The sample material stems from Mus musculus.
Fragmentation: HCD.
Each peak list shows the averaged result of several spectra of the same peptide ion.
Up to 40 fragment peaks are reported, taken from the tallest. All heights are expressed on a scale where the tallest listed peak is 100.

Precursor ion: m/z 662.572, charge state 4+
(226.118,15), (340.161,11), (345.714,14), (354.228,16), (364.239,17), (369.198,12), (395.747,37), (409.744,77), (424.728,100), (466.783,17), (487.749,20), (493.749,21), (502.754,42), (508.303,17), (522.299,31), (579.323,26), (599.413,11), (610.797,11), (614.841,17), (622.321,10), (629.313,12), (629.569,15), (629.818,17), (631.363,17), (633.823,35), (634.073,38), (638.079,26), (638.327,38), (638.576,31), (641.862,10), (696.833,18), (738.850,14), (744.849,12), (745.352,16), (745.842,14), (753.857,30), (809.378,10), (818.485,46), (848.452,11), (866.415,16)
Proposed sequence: (+144.10)-K(+144.10)LC(+57.02)QPQNATTDSS(+79.97)PPREHGR
Conf.: medium
Runners-up: (+144.10)-K(+144.10)LC(+57.02)QPQNATTDS(+79.97)SPPREHGR (very low)
The fragments leave the site open.
Identified fragments (first sequence):
(226.118,15) [internal QP], (340.161,11) [internal PQN], (345.714,14) [b3(2+)], (354.228,16) [?], (364.239,17) [?], (369.198,12) [y3], (395.747,37) [?], (409.744,77) [b4(2+)], (424.728,100) [y7(2+)], (466.783,17) [?], (487.749,20) [?], (493.749,21) [?], (502.754,42) [y9-H3PO4(2+)], (508.303,17) [?], (522.299,31) [b6(2+)], (579.323,26) [b7(2+)], (599.413,11) [?], (610.797,11) [y11-H3PO4(2+)], (614.841,17) [b8(2+)], (622.321,10) [?], (629.313,12) [?], (629.569,15) [?], (629.818,17) [?], (631.363,17) [?], (633.823,35) [?], (634.073,38) [?], (638.079,26) [precursor-H3PO4(4+)], (638.327,38) [precursor-H3PO4(4+) 13C], (638.576,31) [precursor-H3PO4(4+) 13C2], (641.862,10) [?], (696.833,18) [y13-H3PO4(2+)], (738.850,14) [?], (744.849,12) [?], (745.352,16) [?], (745.842,14) [?], (753.857,30) [y14-H3PO4(2+)], (809.378,10) [?], (818.485,46) [b4], (848.452,11) [y7], (866.415,16) [y16-H3PO4(2+)]